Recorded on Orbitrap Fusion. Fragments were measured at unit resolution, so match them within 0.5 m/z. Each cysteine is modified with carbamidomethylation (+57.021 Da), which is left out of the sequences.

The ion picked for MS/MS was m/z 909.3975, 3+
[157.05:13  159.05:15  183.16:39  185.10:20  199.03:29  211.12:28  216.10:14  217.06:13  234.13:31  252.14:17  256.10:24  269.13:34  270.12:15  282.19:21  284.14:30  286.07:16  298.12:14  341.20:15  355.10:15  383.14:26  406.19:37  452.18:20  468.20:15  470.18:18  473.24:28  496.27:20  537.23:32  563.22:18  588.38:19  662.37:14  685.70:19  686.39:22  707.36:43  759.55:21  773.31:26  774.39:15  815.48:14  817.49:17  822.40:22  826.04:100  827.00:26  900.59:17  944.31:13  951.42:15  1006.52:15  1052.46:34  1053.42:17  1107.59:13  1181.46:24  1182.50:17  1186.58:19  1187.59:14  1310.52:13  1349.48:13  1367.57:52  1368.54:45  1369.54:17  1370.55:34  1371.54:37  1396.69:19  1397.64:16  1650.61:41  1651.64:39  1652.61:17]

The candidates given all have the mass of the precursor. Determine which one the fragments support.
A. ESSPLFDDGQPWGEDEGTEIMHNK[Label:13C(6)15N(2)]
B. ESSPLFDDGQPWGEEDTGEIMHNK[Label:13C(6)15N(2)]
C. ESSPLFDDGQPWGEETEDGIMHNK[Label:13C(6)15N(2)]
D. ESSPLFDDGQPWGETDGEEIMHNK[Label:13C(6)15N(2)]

Option C, ESSPLFDDGQPWGEETEDGIMHNK[Label:13C(6)15N(2)]. For the b and y ions, the match counts are 9 for A, 10 for B, 13 for C and 9 for D.

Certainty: secure, 99%
Annotated peaks: y2 +NK[Label:13C(6)15N(2)] (269.13) | y3 +H (406.19) | y4 +M (537.23) | y6 +GI (707.36) | y7 +D (822.40) | y8 +E (951.42) | y9 +T (1052.46) | y10 +E (1181.46) | y11 +E (1310.52) | y12 +G (1367.57) | y14 +PW (1650.61) | y14²⁺ (826.04) | b14²⁺ (773.31) | y2-NH3 (252.14) | b2-H2O (199.03) | b3-H2O (286.07) | b4-H2O (383.14) | b5-H2O (496.27) | W immonium (159.05) | y9 iso1 (1053.42) | y10 iso1 (1182.50) | y12 iso1 (1368.54) | y14 iso1 (1651.64)